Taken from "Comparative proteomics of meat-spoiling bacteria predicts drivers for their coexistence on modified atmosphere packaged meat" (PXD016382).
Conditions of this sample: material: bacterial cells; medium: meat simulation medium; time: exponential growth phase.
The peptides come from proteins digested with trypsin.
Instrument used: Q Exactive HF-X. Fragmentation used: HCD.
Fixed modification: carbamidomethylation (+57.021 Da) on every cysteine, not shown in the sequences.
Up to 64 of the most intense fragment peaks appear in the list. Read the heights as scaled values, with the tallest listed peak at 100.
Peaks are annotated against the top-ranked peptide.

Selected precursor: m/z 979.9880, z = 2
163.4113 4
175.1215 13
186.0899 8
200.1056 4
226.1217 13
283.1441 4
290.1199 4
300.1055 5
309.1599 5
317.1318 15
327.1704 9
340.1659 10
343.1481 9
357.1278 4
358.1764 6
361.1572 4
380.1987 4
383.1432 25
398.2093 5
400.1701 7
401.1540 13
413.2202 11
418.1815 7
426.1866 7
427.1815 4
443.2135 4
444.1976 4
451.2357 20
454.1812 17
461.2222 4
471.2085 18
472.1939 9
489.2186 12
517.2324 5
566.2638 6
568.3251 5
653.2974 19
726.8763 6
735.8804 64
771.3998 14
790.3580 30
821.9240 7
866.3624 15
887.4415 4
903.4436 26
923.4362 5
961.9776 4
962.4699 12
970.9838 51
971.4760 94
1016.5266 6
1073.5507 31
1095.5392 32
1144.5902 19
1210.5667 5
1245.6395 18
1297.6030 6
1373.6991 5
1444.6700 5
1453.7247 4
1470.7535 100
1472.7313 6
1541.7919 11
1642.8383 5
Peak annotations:
175.1215,y1+
186.0899,b2+
226.1217,int(PQ)
290.1199,int(GMT)
300.1055,b3-NH3+
309.1599,int(PQT-H2O)
317.1318,b3+
327.1704,int(PQT)
358.1764,int(QTAG)
361.1572,int(GMTA)
398.2093,int(TAPQ)
400.1701,b4-H2O+
401.1540,b4-NH3+
418.1815,b4+
451.2357,y3+
461.2222,a5+
471.2085,b5-H2O+
472.1939,b5-NH3+
489.2186,b5+
566.2638,y4+
653.2974,y5+
726.8763,y13-H2O++
735.8804,y13++
771.3998,y14++
790.3580,y6+
821.9240,y15++
887.4415,y16++
903.4436,y7+
970.9838,prec-H2O++
971.4760,prec-NH3++
1016.5266,y8+
1073.5507,y9+
1144.5902,y10+
1245.6395,y11+
1373.6991,y12+
1453.7247,y13-NH3+
1470.7535,y13+
1541.7919,y14+
1642.8383,y15+
Proposed peptides:
1) QGMTAPQTAGIIHSDFER	near certain
Modified residues: none; Elemental formula: C83H131N25O28S; Precursor error: +15.2 ppm; Intensity explained: 77%; Bonds covered: 15 of 17; Protein match: Ribosome-binding ATPase YchF (ychF, A0A2R8A441); Protein's organism: Carnobacterium divergens; Neutral mass: 1957.961 Da; Order not shown by the fragments: Q1-G2, F16-E17
Apparently also in the isolation window: DKTGDFSDPMTSGGATFAR, 2+, precursor 980.95. Ions: b5+ 517.2324, b8+ 866.3624, y11+ 1095.5392, y12+ 1210.5667, y13+ 1297.6030, y14+ 1444.6700